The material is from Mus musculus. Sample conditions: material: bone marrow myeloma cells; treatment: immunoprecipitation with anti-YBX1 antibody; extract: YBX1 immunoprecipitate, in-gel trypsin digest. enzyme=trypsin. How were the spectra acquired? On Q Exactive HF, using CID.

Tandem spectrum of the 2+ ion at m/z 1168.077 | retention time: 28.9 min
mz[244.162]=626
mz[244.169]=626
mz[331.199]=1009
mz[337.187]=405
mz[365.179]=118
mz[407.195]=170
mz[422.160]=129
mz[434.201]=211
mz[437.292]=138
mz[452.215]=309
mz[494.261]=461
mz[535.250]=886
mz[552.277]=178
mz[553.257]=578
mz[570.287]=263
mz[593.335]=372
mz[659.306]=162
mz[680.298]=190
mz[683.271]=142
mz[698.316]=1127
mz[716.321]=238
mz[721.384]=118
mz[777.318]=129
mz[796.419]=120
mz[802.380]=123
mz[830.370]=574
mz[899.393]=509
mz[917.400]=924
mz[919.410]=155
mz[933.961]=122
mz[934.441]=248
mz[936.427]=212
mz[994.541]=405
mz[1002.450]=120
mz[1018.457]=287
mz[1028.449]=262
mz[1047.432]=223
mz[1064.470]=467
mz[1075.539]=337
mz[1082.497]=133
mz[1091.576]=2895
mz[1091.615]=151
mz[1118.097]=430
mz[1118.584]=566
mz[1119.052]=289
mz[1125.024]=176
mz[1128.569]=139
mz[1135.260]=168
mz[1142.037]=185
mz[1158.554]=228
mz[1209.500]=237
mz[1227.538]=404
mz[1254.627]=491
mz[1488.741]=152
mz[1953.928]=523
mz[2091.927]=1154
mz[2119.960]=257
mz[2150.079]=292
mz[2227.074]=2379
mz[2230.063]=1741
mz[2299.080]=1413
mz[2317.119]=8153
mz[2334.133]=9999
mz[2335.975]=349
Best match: [+57.0215]-QPVSTYNSFYPTSNVVYSPK [65%]
Observed mass: 2334.139 Da
Peak assignments:
1091.576	y_10
2091.927	b_18
331.199	y_3
917.400	b_8-NH3
244.169	y_2
553.257	b_5-NH3
830.370	b_7-NH3
1953.928	y_17
1254.627	y_11
1064.470	b_9-NH3
494.261	y_4
1227.538	b_10-NH3
593.335	y_5
1075.539	y_19++
452.215	b_4-NH3
2150.079	y_19
570.287	b_5
934.441	b_8
716.321	b_6-NH3
552.277	b_5-H2O
1488.741	y_13
933.961	y_16++
365.179	b_3-NH3